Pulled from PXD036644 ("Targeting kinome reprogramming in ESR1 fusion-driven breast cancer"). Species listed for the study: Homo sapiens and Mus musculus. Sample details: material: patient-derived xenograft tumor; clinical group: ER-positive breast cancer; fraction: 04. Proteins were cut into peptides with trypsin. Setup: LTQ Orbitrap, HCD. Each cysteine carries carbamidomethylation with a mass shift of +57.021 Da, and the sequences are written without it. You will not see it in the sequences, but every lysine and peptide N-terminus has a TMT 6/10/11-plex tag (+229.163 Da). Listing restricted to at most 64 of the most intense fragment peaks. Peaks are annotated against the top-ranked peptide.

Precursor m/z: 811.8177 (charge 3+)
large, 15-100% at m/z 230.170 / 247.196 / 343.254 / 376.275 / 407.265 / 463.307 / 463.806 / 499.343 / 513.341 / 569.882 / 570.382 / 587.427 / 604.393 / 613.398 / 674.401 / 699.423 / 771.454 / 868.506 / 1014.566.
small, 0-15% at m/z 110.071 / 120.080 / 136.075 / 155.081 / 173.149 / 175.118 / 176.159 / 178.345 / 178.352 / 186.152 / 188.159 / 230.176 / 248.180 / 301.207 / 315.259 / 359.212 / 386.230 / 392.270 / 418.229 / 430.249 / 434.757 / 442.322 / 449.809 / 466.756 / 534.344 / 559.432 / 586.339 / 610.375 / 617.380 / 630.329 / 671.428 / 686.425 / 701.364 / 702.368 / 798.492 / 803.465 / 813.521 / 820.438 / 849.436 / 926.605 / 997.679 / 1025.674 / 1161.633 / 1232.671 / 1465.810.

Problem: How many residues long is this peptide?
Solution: The peptide has 16 residues.

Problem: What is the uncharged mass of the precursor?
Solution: The value is 2432.431 Da, the product of (m/z − 1.00728) and 3.

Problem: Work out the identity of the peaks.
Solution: {"Y immonium": 136.075, "tag ion": 230.170, "y_1": 376.275, "y_6-CH4SO^2": 386.230, "b_3^2": 407.265, "y_6^2": 418.229, "y_7-CH4SO^2": 434.757, "y_2": 463.307, "b_4^2": 463.806, "y_7^2": 466.756, "b_5^2": 513.341, "y_3": 534.344, "a_1": 559.432, "b_6^2": 569.882, "b_6^2 M+1": 570.382, "b_1": 587.427, "b_7-H2O^2": 604.393, "b_7^2": 613.398, "y_4-CH4SO": 617.380, "y_5-CH4SO": 674.401, "y_6-CH4SO": 771.454, "b_3": 813.521, "y_7-CH4SO": 868.506, "b_4": 926.605, "a_5": 997.679, "b_5": 1025.674}

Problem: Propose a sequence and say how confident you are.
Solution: KPELVISYLPPGM[Oxidation]ASK 99%

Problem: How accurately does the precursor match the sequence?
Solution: The theoretical value, m/z 811.8180, yields a relative error of -0.4 ppm.

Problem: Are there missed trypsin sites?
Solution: Missed cleavages: none.

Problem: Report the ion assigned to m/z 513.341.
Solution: m/z 513.341 is assigned as b_5^2, that is, the first 5 residues (KPELV), charge 2+.